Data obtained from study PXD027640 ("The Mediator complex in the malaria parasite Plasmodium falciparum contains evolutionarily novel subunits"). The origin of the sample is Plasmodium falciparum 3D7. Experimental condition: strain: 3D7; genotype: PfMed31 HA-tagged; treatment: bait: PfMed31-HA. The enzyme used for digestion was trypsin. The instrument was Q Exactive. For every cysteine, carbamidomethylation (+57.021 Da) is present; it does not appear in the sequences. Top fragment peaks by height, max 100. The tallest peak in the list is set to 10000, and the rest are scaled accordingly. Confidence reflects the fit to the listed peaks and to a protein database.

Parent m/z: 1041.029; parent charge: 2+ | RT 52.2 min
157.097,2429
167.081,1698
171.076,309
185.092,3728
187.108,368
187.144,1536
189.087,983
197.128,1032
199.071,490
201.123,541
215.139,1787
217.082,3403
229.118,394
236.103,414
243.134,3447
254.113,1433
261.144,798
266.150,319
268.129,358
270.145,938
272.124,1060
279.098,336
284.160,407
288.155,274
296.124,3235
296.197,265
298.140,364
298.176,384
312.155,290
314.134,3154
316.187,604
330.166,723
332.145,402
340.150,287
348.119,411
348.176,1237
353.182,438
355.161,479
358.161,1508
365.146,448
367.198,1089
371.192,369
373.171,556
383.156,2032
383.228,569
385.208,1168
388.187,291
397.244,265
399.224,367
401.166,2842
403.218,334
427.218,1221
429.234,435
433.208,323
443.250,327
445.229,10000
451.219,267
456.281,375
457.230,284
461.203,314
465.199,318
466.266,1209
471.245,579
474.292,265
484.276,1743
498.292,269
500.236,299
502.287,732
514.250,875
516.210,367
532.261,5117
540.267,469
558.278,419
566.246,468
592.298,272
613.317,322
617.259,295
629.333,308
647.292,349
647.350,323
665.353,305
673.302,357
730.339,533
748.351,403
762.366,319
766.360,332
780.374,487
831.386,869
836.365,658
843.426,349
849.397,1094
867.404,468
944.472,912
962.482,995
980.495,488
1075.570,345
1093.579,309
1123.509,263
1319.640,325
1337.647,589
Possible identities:
- TLTSVYDSILEDIVSPSEI [confident, 99%]
Mods: none | Matched intensity: 79% | Bonds covered: 14 of 18 | Organism: Plasmodium falciparum | Neutral mass: 2080.043 Da | Cleavage: one end was not made by the enzyme
Assignments: 157.097 [int(SP-CO)], 167.081 [int(SP-H2O)], 171.076 [int(TS-H2O)], 185.092 [int(SP)], 187.108 [int(SV)], 187.144 [a2], 189.087 [int(TS)], 197.128 [b2-H2O], 199.071 [int(SE-H2O)], 201.123 [int(SI)], 215.139 [b2], 217.082 [int(SE)], 229.118 [int(DI)], 243.134 [y2-H2O], 254.113 [int(SPS-H2O)], 261.144 [y2], 266.150 [int(VSP-H2O)], 270.145 [int(TSV-H2O)], 272.124 [int(SPS)], 279.098 [int(YD)], 284.160 [int(VSP)], 288.155 [int(TSV)], 296.124 [int(PSE-H2O)], 298.176 [b3-H2O], 314.134 [int(PSE)], 316.187 [b3], 330.166 [y3-H2O], 340.150 [int(LED-H2O)], 348.176 [y3], 358.161 [int(LED)], 371.192 [int(VSPS)], 385.208 [b4-H2O], 397.244 [int(IVSP)], 401.166 [int(SPSE)], 403.218 [b4], 427.218 [y4-H2O], 429.234 [int(DSIL)], 443.250 [int(SILE)], 445.229 [y4], 451.219 [int(TSVY)], 457.230 [int(EDIV)], 465.199 [int(SVYD)], 471.245 [int(ILED)], 474.292 [a5], 484.276 [b5-H2O], 502.287 [b5], 514.250 [y5-H2O], 532.261 [y5], 613.317 [y6-H2O], 665.353 [b6], 762.366 [b7-H2O], 780.374 [b7], 849.397 [b8-H2O], 867.404 [b8], 962.482 [b9-H2O], 980.495 [b9], 1075.570 [b10-H2O], 1093.579 [b10], 1319.640 [b12-H2O], 1337.647 [b12]